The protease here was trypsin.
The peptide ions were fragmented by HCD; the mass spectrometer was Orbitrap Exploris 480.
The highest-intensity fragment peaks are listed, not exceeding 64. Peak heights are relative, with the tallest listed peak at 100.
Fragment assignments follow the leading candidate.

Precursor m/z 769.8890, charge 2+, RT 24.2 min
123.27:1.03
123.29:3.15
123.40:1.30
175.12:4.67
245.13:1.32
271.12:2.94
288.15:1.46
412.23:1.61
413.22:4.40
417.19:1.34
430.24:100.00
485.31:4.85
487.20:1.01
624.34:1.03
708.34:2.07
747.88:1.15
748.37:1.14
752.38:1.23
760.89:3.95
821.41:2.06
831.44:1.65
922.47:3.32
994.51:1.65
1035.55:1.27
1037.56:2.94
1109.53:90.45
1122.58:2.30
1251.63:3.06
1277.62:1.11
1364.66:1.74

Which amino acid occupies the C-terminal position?
Arginine, R.

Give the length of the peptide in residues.
The peptide is 13 residues long.

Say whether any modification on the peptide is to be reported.
No, nothing to report.

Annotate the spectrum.
y1 175.12; y4 430.24; y6 708.34; y7 821.41; y8 922.47; y9 1035.55; y10 1122.58; y11 1251.63; b2 288.15; b3 417.19; b7 831.44; b8 994.51; b9 1109.53; b11 1277.62; b12 1364.66; y2-17 245.13; y4-18 412.23; y4-17 413.22; b2-17 271.12; b4-17 487.20; precursor-18^2+ 760.89

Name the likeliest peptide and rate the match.
MRESLTIYDPASR [firm, 99%]